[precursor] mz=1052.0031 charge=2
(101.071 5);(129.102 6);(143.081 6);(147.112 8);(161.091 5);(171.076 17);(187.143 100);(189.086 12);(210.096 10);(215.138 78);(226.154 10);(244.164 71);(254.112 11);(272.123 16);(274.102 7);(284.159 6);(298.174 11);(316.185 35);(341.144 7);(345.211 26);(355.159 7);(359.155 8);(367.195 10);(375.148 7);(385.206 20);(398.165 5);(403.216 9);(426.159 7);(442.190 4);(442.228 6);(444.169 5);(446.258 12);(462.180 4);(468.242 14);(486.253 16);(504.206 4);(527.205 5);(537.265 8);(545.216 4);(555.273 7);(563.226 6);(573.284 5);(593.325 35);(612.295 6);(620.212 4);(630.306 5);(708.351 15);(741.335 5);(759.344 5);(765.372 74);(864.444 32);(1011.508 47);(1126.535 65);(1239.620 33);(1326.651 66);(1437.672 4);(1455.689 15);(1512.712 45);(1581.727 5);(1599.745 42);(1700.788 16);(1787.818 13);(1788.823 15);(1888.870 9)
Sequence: TITSTSGESLDFVGDFTTPK [0.99]
Chemical formula: C92H143N21O35
Matched intensity: 86%
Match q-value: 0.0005
Source protein: beta-N-acetylhexosaminidase (LOC116300351, A0A6P8IF06)
Precursor neutral mass: 2101.992 Da
Residues whose order the peaks leave open: T1-I2
Assigned peaks: 129.102 y1-H2O | 147.112 y1 | 161.091 int(TS-CO) | 171.076 int(TS-H2O) | 187.143 a2 | 189.086 int(TS) | 215.138 b2 | 226.154 y2-H2O | 244.164 y2 | 272.123 int(VGD) | 274.102 int(SGE) | 298.174 b3-H2O | 316.185 b3 | 345.211 y3 | 375.148 int(TSGE) | 385.206 b4-H2O | 403.216 b4 | 446.258 y4 | 486.253 b5-H2O | 573.284 b6-H2O | 593.325 y5 | 630.306 b7-H2O | 708.351 y6 | 759.344 b8-H2O | 765.372 y7 | 864.444 y8 | 1011.508 y9 | 1126.535 y10 | 1239.620 y11 | 1326.651 y12 | 1437.672 y13-H2O | 1455.689 y13 | 1512.712 y14 | 1581.727 y15-H2O | 1599.745 y15 | 1700.788 y16 | 1787.818 y17 | 1788.823 y17 M+1 | 1888.870 y18

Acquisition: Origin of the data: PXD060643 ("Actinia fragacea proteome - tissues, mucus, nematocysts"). The sample is from Actinia fragacea. Recorded for this sample: extract: SDT buffer protein extract, trypsin digest. The protein sample was treated with trypsin for digestion. The fragmentation method was HCD, and the measurements were made on Q Exactive HF.